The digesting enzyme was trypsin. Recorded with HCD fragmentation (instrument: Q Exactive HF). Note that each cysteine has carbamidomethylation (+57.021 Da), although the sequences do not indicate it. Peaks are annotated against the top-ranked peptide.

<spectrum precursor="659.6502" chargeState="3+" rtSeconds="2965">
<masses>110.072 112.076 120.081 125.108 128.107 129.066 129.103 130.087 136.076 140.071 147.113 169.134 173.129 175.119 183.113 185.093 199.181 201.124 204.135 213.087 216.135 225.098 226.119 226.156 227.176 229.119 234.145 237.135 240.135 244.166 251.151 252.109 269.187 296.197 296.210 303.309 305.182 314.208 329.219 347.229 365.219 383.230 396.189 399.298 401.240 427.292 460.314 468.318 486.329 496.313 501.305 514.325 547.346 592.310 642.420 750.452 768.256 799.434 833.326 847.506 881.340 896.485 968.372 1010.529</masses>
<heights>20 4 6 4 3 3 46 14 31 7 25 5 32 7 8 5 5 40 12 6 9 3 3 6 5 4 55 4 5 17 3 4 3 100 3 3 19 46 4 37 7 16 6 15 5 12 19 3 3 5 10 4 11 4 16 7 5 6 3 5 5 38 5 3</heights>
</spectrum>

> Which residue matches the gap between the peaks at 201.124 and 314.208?
Difference 113.084, in line with leucine or isoleucine (L/I) (residue mass 113.084).

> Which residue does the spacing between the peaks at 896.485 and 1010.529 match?
The spacing comes out at 114.044. That corresponds to asparagine (N), residue mass 114.043.

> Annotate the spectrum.
y1+ = 147.113, y2+ = 204.135, y3+ = 305.182, y5+ = 501.305, y8+ = 799.434, y9+ = 896.485, y10+ = 1010.529, b2+ = 201.124, b3+ = 314.208, y1-H2O+ = 129.103, y1-NH3+ = 130.087, b2-H2O+ = 183.113, b3-H2O+ = 296.197, a2+ = 173.129, int. PS = 185.093, int. LD = 229.119, int. NH = 252.109, int. NPPS = 396.189, int. PPSNPV = 592.310, immonium H = 110.072

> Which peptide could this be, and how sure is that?
LSLDDDGNHNPPSNPVTGK, 99%

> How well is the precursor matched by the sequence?
That is an error of +2.6 ppm, since the calculated m/z is 659.6485.

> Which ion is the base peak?
m/z 296.197, ion b3-H2O+, the first 3 residues (LSL), charge 1+ after loss of water.

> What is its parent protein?
Bridge-like lipid transfer protein family member 3B (Bltp3b, A2RSJ4), residues 1019 to 1037.

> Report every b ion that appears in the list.
b2 and b3.